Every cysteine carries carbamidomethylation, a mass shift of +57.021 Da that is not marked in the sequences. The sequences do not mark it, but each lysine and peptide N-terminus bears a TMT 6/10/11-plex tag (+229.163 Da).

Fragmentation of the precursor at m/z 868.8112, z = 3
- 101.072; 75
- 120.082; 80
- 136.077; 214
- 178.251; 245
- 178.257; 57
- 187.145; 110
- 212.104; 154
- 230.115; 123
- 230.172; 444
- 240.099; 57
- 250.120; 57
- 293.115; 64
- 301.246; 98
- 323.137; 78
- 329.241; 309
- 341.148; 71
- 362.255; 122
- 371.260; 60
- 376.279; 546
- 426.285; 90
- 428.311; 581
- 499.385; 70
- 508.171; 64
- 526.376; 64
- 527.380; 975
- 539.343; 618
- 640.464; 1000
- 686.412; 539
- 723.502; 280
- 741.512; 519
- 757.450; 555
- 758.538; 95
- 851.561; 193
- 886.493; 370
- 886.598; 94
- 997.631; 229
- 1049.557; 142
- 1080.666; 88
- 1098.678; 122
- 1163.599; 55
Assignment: VVVLTQQTLDDNYEAFYK
Conf.: very strong, 99%
Formula: C114[13C]8H188N24[15N]2O36 | Error: +8.8 ppm | Intensity explained: 88% | Species: Desulfitobacterium hafniense
Peak identities: y1 at 376.279, y2 at 539.343, y3 at 686.412, y4 at 757.450, y5 at 886.493, y6 at 1049.557, y7 at 1163.599, b1 at 329.241, b2 at 428.311, b3 at 527.380, b4 at 640.464, b5 at 741.512, b7 at 997.631, b8 at 1098.678, b5-H2O at 723.502, b6-H2O at 851.561, b8-H2O at 1080.666, a1 at 301.246, a3 at 499.385, TQ-H2O internal at 212.104, TQ internal at 230.115, YE internal at 293.115, DDNY internal at 508.171, imm. Q at 101.072, imm. F at 120.082, imm. Y at 136.077, intact tag at 230.172

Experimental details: Material from Desulfitobacterium hafniense DCB-2 was analysed. Experimental condition: strain: DCB-2; material: cells; extract: OFF-Gel peptide fraction; fraction: 01. Digestion of the proteins employed trypsin. MS/MS on Orbitrap Fusion Lumos, fragmentation by HCD.